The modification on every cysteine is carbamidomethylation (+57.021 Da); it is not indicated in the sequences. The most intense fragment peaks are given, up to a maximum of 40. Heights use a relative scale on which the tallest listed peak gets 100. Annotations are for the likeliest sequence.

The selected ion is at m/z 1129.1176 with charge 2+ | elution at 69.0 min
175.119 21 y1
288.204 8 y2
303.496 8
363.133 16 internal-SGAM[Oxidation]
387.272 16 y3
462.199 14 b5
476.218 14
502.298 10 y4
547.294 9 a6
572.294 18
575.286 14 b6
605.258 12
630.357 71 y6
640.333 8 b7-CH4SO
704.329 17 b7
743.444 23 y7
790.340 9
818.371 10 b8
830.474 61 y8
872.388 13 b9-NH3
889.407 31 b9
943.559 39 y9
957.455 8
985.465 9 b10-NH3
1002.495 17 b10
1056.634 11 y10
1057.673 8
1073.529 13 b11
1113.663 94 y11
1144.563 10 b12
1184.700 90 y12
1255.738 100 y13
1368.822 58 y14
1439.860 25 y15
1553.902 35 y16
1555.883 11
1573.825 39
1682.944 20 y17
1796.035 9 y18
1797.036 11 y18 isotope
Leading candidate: VSGAM[Oxidation]LENALAAGLLSIGADVIR (99%)
PTMs: oxidation on M5 | Monoisotopic mass: 2256.2148 Da | Mass error: +2.6 ppm | Matched intensity: 88% | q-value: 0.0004 | From protein: Phosphoglucosamine mutase (glmM, A0ABT6T9H8) | Precursor neutral mass: 2256.221 Da

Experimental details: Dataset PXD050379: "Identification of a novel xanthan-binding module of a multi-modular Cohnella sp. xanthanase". The origin of the sample is Cohnella sp. Culture supernatants in LDS buffer, short NuPAGE run, in-gel trypsin digestion; nanoLC C18 110 min gradient on Q Exactive HF-X, positive DDA HCD; MaxQuant LFQ. Conditions of this sample: strain: 56 VKM B-36720; genome: JAZDQE000000000; material: culture supernatant (secretome); extract: in-gel tryptic digest. enzyme=trypsin. Note that fragmentation was by HCD.